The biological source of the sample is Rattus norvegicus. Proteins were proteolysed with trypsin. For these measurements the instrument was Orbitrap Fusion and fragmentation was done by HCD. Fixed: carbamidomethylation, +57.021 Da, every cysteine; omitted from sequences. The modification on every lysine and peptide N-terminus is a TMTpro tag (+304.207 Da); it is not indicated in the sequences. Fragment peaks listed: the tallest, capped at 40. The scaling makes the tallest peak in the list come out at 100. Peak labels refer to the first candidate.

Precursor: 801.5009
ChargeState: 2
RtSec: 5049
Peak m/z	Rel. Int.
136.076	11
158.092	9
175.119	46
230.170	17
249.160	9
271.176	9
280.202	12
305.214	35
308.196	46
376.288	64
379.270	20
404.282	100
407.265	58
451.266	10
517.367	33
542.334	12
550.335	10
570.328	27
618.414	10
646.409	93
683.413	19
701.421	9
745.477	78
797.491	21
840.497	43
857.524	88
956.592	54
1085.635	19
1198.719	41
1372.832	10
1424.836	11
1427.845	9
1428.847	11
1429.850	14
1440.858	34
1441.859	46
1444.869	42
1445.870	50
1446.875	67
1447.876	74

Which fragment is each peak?
175.119 -> y_1 | 451.266 -> y_3 | 550.335 -> y_4 | 857.524 -> y_7 | 956.592 -> y_8 | 1085.635 -> y_9 | 1198.719 -> y_10 | 404.282 -> b_1 | 517.367 -> b_2 | 646.409 -> b_3 | 745.477 -> b_4 | 158.092 -> y_1-NH3 | 271.176 -> y_2-NH3 | 840.497 -> y_7-NH3 | 376.288 -> a_1 | 618.414 -> a_3 | 308.196 -> int(PPI) | 407.265 -> int(VPPI) | 570.328 -> int(PPIVY) | 683.413 -> int(PPIVYL) | 136.076 -> Y immonium | 305.214 -> intact tag

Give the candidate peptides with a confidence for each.
VLEVPPIVYLR, 99%

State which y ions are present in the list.
y1, y3, y4, y7, y8, y9 and y10.

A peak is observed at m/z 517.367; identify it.
Peak m/z 517.367 -> b_2: the first 2 residues (VL), charge 1+.

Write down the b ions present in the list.
b1, b2, b3 and b4.

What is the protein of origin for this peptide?
Cytosolic acyl coenzyme A thioester hydrolase (Acot7, Q64559), residues 174 to 184.